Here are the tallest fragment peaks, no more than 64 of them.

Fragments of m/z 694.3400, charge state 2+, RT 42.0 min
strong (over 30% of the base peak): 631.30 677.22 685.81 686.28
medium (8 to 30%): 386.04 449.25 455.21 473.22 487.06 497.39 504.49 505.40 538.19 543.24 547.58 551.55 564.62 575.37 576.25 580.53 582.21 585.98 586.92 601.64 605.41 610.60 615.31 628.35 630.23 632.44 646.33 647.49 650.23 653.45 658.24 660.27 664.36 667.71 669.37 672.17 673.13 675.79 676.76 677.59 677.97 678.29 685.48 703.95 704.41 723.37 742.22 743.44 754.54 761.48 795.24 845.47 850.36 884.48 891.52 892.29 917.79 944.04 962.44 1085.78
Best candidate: VVANLTSGSPDDGR
Est. probability: 0.60
Also possible: other (0.40)
Peak assignments:
646.33 y6
891.52 y9
497.39 b5
628.35 y6-H2O
580.53 b6-H2O
685.81 p-H2O(2+)

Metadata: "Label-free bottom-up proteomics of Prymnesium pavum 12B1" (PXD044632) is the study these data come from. Sample species: Prymnesium parvum. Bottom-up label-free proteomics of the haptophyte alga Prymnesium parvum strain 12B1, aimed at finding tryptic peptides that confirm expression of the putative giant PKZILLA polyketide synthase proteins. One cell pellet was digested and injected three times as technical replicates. Sample details: strain: 12B1; material: lyophilized cell pellet; extract: tryptic peptides (urea/SDS lysate). Proteins were proteolysed with trypsin. Spectra from Orbitrap Fusion, fragmentation method CID. Low-resolution MS/MS; allow 0.5 m/z on fragment masses.